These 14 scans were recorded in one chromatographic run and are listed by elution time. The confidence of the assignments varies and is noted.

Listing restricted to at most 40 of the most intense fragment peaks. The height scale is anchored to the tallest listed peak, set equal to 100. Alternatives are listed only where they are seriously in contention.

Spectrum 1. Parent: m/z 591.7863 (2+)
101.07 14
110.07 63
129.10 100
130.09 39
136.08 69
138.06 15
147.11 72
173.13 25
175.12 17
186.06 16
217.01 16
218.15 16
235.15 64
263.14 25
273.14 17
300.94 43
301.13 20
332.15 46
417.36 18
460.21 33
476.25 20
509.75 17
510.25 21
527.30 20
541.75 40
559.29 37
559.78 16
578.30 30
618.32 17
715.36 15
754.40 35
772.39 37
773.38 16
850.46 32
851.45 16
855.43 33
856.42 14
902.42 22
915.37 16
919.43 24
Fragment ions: y1-H2O 129.10, y1 147.11, Y immonium 136.08, a2 235.15, H immonium 110.07, y10^2+ 541.75, y1-NH3 130.09, y8 772.39, y9^2+ 460.21, y6 578.30, b2 263.14, y9 919.43, y10-CH4SO^2+ isotope 510.25, y10-CH4SO^2+ 509.75, y7 715.36
Matches:
1. VYM[Oxidation]GHGVSGMK isolated at M+1 (confidence 0.99)

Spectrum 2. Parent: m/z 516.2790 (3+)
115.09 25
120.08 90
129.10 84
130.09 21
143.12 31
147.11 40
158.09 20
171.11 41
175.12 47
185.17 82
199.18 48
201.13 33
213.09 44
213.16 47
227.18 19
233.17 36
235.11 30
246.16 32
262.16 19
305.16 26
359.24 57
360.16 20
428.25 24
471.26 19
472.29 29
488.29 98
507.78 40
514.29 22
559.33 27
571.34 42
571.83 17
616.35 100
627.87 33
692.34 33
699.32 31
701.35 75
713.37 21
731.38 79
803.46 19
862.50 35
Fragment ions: y6 616.35, y4 488.29, y7 731.38, b7 701.35, y3 359.24, y1 175.12, y2 246.16, y5 559.33, b4 428.25, y7-H2O 713.37, y1-NH3 158.09, y4-NH3 471.26
Matches:
1. ADKISADIDGAELAR isolated at M+2 (confidence 0.50)
2. ADKISADIDGAEIAR isolated at M+2 (confidence 0.50)

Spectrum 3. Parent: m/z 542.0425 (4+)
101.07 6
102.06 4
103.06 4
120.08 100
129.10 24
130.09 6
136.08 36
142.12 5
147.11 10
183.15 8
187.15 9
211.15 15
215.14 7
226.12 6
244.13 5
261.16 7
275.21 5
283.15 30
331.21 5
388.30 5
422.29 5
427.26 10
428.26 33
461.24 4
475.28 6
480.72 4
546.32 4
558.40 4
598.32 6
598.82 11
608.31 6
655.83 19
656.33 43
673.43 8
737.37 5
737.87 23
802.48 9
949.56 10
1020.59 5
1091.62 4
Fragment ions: F immonium 120.08, y1-H2O 129.10, y1 147.11, y8 949.56, a2 187.15, y7 802.48, y6 673.43, b2 215.14, y1-NH3 130.09, Q immonium 101.07, y8^2+ 475.28, y9 1020.59, y2 275.21, y3 388.30, y5 558.40, y10^2+ 546.32, E immonium 102.06, y10 1091.62
Matches:
1. LTEDKAESAQAAFEDAVIKK isolated at M+1 (confidence 0.99)

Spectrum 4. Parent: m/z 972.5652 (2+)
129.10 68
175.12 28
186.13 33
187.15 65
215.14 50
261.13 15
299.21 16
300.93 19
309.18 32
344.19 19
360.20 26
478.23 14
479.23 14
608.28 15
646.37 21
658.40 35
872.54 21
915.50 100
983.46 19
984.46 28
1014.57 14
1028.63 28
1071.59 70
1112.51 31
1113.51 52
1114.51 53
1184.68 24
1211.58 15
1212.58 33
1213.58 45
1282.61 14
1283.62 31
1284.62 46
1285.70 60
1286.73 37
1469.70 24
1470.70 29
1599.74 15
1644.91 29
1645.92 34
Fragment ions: y9 915.50, y11 1071.59, b6 658.40, y16 isotope 1645.92, y16 1644.91, y1 175.12, b10 1028.63, PYV internal 360.20, y12 1184.68, b8 872.54, b3 299.21, y10 1014.57
Matches:
1. IGKPYVTIGVPSGVTAVER isolated at M+1 (confidence 0.90)

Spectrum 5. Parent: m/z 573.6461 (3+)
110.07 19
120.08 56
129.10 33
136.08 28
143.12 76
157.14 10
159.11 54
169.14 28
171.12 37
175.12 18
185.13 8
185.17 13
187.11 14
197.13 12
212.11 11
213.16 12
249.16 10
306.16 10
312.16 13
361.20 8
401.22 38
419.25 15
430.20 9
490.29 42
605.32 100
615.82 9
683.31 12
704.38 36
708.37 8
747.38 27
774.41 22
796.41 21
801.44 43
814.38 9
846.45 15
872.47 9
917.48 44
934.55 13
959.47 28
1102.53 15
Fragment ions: y5 605.32, a2 143.12, F immonium 120.08, b9 917.48, y7 801.44, y4 490.29, y7^2+ 401.22, b2 171.12, y6 704.38, PV-CO internal 169.14, y14^2+ 774.41, y1 175.12, b8 846.45, y3 419.25, y10 1102.53, PVD internal 312.16, PV internal 197.13, AL-CO internal 157.14, y2 306.16, y11^2+ 615.82, y8 872.47, KDDA internal 430.20, AL internal 185.13
Matches:
1. AVFGLKDDAPVDALMR isolated at M+1 (confidence 0.99)

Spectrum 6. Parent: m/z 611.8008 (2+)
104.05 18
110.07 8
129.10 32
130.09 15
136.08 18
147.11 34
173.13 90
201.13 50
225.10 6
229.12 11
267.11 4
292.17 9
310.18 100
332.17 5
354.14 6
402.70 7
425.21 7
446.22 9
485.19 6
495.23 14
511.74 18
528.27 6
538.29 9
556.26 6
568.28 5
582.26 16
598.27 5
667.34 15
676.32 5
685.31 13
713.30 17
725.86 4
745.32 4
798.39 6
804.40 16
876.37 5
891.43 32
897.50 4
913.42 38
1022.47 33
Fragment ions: y2 310.18, a2 173.13, b2 201.13, b8 913.42, y1 147.11, y8 1022.47, y1-H2O 129.10, y7 891.43, y8^2+ 511.74, M immonium 104.05, Y immonium 136.08, y6 804.40, y1-NH3 130.09, y5 667.34, HELD internal 495.23, b6 685.31, LD internal 229.12, y7^2+ 446.22, y2-H2O 292.17, y4 538.29, H immonium 110.07, y6^2+ 402.70, y3 425.21, a5 528.27, SH internal 225.10, b5 556.26, MSHE internal 485.19, b7 798.39, SHE internal 354.14, y9^2+ 568.28, b3 332.17, HE internal 267.11
Matches:
1. SLMSHELDYK (confidence 0.99)

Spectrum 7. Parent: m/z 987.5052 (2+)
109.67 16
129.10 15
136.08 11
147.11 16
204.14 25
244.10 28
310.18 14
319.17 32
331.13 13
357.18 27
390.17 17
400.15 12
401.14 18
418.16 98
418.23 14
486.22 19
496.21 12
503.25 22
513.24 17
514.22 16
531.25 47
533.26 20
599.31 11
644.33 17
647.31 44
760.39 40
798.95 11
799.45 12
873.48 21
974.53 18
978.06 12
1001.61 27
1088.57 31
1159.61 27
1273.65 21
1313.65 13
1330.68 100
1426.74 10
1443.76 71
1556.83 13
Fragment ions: y13 1330.68, b4 418.16, y14 1443.76, b5 531.25, y6 647.31, y7 760.39, y3 319.17, y10 1088.57, NE internal 244.10, NEI internal 357.18, y11 1159.61, y2 204.14, a5 503.25, y12 1273.65, y8 873.48, y5 533.26, b4-NH3 401.14, y9 974.53, a4 390.17, b6 644.33, b5-H2O 513.24, b5-NH3 514.22, y1 147.11, y1-H2O 129.10, y4 418.23, SNE internal 331.13, y13-NH3 1313.65, b4-H2O 400.15, y14-NH3 1426.74
Matches:
1. SSNEILGNANTLLNDVN[Deamidated]GK (confidence 0.99)

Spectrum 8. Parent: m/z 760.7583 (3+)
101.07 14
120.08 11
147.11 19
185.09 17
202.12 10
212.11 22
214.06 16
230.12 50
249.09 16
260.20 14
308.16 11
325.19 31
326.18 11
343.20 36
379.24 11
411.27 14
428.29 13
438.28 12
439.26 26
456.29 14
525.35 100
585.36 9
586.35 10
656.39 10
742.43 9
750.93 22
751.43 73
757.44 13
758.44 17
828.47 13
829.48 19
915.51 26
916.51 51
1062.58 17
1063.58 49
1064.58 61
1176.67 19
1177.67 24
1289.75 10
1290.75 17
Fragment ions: -
Matches: not identified

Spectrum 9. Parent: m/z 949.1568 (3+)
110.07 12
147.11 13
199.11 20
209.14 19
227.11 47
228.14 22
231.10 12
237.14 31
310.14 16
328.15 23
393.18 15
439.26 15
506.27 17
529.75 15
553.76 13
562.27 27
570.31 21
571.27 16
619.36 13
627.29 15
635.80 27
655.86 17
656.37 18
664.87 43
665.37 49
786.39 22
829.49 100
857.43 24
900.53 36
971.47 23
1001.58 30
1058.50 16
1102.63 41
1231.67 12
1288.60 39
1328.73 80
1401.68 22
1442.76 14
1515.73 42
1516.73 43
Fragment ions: y7 829.49, y12 1328.73, y12^2+ isotope 665.37, PE internal 227.11, y12^2+ 664.87, b14 isotope 1516.73, b14 1515.73, y10 1102.63, b12 1288.60, y8 900.53, b2 237.14, y9 1001.58, b12-H2O^2+ 635.80, b8 857.43, PET internal 328.15, b9 971.47, b13 1401.68, b7 786.39, LN internal 228.14, b5 570.31, PE-CO internal 199.11, a2 209.14, y12-H2O^2+ isotope 656.37, y4 506.27, y12-H2O^2+ 655.86, b11-H2O^2+ 571.27, b10 1058.50, PET-H2O internal 310.14, PIID internal 439.26, b10^2+ 529.75, y13 1442.76, y5 619.36, y1 147.11, y11 1231.67, TE internal 231.10, H immonium 110.07
Matches:
1. HVLGYTDANSTELNPETTAPIIDLMK isolated at M+2 (confidence 0.99)

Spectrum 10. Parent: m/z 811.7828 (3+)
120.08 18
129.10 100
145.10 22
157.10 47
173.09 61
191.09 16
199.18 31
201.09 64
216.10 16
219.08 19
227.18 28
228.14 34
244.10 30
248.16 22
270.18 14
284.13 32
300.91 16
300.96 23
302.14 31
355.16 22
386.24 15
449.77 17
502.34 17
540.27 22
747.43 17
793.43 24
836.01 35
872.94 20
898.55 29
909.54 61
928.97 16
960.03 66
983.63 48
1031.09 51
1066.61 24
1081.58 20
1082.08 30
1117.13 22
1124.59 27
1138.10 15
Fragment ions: y1-H2O 129.10, b2 201.09, y16^2+ 909.54, a2 173.09, y18^2+ 1031.09, y9 983.63, y15^2+ 836.01, NL internal 228.14, b3-H2O 284.13, b3 302.14, II-CO internal 199.18, N[Deamidated]Q internal 244.10, II internal 227.18, y19^2+ 1066.61, b4-H2O 355.16, y20^2+ 1117.13, y2 248.16, F immonium 120.08, N[Deamidated]Q-CO internal 216.10
Matches:
1. AETAN[Deamidated]QFGQFNLKPEIIVALTK (confidence 0.80)
2. AETANQ[Deamidated]FGQFNLKPEIIVALTK (confidence 0.10)

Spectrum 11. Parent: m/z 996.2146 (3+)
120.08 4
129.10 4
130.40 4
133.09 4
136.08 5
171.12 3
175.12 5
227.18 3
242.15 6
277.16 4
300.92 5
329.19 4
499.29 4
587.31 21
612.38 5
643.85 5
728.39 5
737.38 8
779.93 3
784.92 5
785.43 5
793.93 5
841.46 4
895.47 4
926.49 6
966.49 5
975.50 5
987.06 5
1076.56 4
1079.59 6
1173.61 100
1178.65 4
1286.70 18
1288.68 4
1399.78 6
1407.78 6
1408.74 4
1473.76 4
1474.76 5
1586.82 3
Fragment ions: y10 1173.61, y10^2+ 587.31, y11 1286.70, b15^2+ 737.38, y12 1399.78, AGL internal 242.15, b9-NH3 926.49, y11^2+ 643.85, b16-H2O^2+ 784.92, b6 612.38, b15-H2O^2+ 728.39, b16^2+ 793.93, y8 975.50, y1 175.12, b15 isotope 1474.76, y14^2+ 785.43, b5 499.29, y9 1076.56, KEA internal 329.19, b17-H2O^2+ 841.46, b15 1473.76, VA internal 171.12, b16 1586.82, IL internal 227.18
Matches:
1. GKEAILTTEDSTVAGLLIPTNEELMIAR isolated at M+1 (confidence 0.90)

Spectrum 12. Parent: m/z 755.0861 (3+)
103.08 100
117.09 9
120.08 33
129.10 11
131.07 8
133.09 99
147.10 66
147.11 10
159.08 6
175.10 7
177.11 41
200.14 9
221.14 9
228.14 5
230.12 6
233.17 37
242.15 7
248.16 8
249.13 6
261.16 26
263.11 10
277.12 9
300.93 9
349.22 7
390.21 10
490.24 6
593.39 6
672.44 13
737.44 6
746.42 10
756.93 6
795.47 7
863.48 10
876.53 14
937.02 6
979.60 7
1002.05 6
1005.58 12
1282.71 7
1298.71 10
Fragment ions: a2 233.17, F immonium 120.08, b2 261.16, y1-H2O 129.10, y16^2+ 863.48, y11 1298.71, y1 147.11, b3 390.21, y2 248.16, y13^2+ 756.93, y17^2+ 937.02
Matches:
1. IFEFGGVTIDETQLHTLLTK isolated at M+1 (confidence 0.90)

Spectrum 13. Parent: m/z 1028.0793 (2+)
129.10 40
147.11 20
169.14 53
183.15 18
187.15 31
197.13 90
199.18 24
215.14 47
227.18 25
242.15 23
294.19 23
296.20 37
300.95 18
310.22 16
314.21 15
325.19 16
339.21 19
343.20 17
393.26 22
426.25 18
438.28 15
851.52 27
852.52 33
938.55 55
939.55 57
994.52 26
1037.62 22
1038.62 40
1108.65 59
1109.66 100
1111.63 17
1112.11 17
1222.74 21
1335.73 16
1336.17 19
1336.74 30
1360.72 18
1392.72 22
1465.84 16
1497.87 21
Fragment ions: y10 isotope 1109.66, y10 1108.65, y8 isotope 939.55, y8 938.55, y9 isotope 1038.62, y1-H2O 129.10, b3-H2O 296.20, y7 isotope 852.52, y7 851.52, b2 227.18, a2 199.18, y2 294.19, y3 393.26, y9 1037.62, y1 147.11, b3 314.21
Matches:
1. LLSSSTENIAVSPFTIVFK isolated at M+2 (confidence 0.85)
2. LLSSSTEN[Deamidated]IAVSPFTIVFK isolated at M+1 (confidence 0.15)

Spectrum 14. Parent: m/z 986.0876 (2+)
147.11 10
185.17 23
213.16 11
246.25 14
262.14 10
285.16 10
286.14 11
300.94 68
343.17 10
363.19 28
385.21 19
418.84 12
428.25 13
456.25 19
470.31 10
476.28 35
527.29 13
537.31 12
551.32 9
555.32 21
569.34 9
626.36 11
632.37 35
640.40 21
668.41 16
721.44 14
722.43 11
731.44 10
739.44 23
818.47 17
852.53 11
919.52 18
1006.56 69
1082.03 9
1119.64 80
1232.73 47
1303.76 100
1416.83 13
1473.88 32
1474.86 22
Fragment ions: y13 1303.76, y11 1119.64, y10 1006.56, y12 1232.73, y4 476.28, y6 632.37, y15 1473.88, y3 363.19, a2 185.17, b8 739.44, b6 555.32, b4 385.21, y9 919.52, y8 818.47, b7 668.41, b8-H2O 721.44, b6-H2O 537.31, LN[Deamidated]G internal 286.14, b2 213.16, b9 852.53, y2 262.14, y7 731.44, y1 147.11, N[Deamidated]GLG internal 343.17, y11-H2O^2+ 551.32
Matches:
1. VLN[Deamidated]GLGIAIISTSVGVITDK (confidence 0.98)

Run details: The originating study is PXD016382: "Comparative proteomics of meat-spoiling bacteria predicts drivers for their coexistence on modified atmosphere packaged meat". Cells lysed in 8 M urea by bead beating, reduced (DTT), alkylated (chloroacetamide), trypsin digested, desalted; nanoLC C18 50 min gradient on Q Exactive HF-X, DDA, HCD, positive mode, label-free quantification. Recorded for this sample: material: bacterial cells; medium: meat simulation medium; time: exponential growth phase. The digesting enzyme was trypsin. Spectra were recorded on Q Exactive HF-X using HCD fragmentation.